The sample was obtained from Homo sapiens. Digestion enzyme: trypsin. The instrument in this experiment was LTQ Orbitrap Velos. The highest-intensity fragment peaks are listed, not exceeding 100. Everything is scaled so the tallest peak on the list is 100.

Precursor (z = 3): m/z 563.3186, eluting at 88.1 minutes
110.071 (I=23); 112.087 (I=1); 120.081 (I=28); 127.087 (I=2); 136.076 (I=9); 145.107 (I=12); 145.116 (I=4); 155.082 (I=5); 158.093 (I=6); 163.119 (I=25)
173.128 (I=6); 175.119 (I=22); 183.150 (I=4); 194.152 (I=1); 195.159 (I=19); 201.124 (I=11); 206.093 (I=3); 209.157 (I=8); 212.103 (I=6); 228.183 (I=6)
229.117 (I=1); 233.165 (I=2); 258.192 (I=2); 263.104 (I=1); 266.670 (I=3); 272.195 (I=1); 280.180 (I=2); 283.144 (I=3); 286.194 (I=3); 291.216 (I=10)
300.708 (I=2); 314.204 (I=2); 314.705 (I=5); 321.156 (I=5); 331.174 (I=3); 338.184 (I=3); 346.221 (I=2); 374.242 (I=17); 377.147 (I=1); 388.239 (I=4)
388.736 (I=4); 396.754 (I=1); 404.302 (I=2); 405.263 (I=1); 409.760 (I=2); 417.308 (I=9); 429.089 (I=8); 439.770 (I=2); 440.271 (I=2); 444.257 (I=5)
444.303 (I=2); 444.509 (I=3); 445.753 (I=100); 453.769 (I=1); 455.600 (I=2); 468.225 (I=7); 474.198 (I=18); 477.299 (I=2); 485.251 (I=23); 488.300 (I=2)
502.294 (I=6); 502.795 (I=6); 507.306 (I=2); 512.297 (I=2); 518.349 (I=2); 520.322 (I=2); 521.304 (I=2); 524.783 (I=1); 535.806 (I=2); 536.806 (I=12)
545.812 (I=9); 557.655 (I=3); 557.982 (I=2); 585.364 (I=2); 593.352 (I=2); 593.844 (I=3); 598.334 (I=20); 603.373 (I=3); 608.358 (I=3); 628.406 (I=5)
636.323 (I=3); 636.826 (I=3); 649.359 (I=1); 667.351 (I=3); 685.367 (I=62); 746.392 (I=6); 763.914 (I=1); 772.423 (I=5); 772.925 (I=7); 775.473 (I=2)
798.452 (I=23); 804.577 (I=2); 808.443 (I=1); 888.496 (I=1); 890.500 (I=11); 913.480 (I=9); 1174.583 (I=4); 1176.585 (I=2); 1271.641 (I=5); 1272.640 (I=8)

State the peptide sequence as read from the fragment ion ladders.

Taking the precursor at m/z 563.3186 with its charge of 3+, we get a neutral mass of 1686.934 Da.

y series read C-terminus first; origin at water plus a proton (19.018):
y1 175.119: +156.101 = R
y2 338.184: +163.065 = Y
y3 485.251: +147.067 = F
y4 598.334: +113.083 = L/I
y5 685.367: +87.033 = S
y6 798.452: +113.085 = L/I
y7 913.480: +115.028 = D
y(n) 1174.583: +261.103 = maybe F + N; order not shown
y(n) 1271.641: +97.058 = P
Remainder from the last y ion to MH+: 416.30 = K(+144.10) with the terminal +144.10

The b ions, taken from the N-terminus, build up from a proton (1.007):
b1 417.308: +416.301 = K(+144.10) with the terminal +144.10
b(n) 628.406: +211.098 = maybe N + P; order not shown
b(n) 775.473: +147.067 = F
b(n) 890.500: +115.027 = D

Given the precursor mass, the b ion at 628.406 and the y ion at 1174.583 break bonds that are 114.04 apart: tentatively N, or G + G

Combined: [iTRAQ4plex]-K[iTRAQ4plex]P[114.04]FDLSLFYR. These steps give only the mass of each gap. Mass does not tell L from I, so L stands for either.

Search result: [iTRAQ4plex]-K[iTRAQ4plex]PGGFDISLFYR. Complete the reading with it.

Gap 114.04 -> GG (114.043)
Peptide mass: 1686.934 Da (calculated).

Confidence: confident
Fragment matches: 445.753: b6^2; 685.367: y5; 120.081: imm(F); 485.251: y3; 798.452: y6; 175.119: y1; 598.334: y4; 474.198: internal PGGFD; 536.806: b8-18^2; 201.124: internal IS; 890.500: b6; 417.308: b1; 136.076: imm(Y); 913.480: y7; 545.812: b8^2; 209.157: b1^2; 1272.640: y11 isotope; 468.225: y3-17; 212.103: internal PGG; 173.128: internal IS-28; 502.795: b7^2 isotope; 502.294: b7^2; 158.093: y1-17; 1271.641: y11; 155.082: internal PG; 321.156: y2-17; 628.406: b4; 314.705: b4^2; 1174.583: y10; 388.239: b5^2; 286.194: b3^2; 636.826: y11^2 isotope; 338.184: y2; 667.351: y5-18; 636.323: y11^2; 593.844: b9-17^2; 593.352: b9-18^2; 775.473: b5; 127.087: internal PG-28; 263.104: internal FD; 229.117: internal DI; 377.147: internal GGFD; 112.087: imm(R-17)